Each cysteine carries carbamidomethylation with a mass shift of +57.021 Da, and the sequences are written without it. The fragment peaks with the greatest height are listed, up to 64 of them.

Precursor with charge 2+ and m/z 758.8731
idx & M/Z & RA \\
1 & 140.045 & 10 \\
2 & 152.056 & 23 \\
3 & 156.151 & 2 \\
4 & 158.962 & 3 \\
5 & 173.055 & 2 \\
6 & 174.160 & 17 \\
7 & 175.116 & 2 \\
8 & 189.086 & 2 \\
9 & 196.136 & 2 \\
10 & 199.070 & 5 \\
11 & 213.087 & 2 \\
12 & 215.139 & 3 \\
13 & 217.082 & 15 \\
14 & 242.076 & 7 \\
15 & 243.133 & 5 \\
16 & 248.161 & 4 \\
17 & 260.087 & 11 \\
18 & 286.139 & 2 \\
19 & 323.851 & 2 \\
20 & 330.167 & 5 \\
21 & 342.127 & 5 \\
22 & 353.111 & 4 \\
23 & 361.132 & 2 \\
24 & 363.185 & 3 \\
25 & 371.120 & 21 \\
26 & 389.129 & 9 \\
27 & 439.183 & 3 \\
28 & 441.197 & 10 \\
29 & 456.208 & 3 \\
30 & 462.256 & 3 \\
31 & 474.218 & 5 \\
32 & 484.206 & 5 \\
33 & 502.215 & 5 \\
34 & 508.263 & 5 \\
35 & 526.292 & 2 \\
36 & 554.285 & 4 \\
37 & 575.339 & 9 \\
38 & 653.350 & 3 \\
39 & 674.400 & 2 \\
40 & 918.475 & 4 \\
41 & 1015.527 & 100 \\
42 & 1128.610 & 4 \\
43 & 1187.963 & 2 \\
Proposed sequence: GDSELPDEVLVDTK 99%
Elemental formula: C64H105N15O27 | Precursor mass error: +0.8 ppm | Explained intensity: 76% | Cleavages seen: 10 of 13 | Protein: Acetyl-CoA carboxylase (pod-2, H2L0M0) | Peptide ends: one end was not made by the enzyme
Peak identities: 173.055 is b2 | 189.086 is internal SE-CO | 199.070 is internal SE-H2O | 213.087 is internal PD | 215.139 is internal EL-CO | 217.082 is internal SE | 242.076 is b3-H2O | 243.133 is internal EL | 248.161 is y2 | 260.087 is b3 | 330.167 is internal SEL | 342.127 is internal PDE | 361.132 is a4 | 363.185 is y3 | 371.120 is b4-H2O | 389.129 is b4 | 441.197 is internal PDEV | 462.256 is y4 | 474.218 is a5 | 484.206 is b5-H2O | 502.215 is b5 | 508.263 is y9²⁺ | 575.339 is y5 | 653.350 is internal PDEVLV | 674.400 is y6 | 918.475 is y8 | 1015.527 is y9 | 1128.610 is y10

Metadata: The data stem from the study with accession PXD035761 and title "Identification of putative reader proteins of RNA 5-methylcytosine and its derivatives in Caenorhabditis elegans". organism=Caenorhabditis elegans. Digested with trypsin. MS instrument: Q Exactive. Note that fragments of known charge are reported as if singly charged.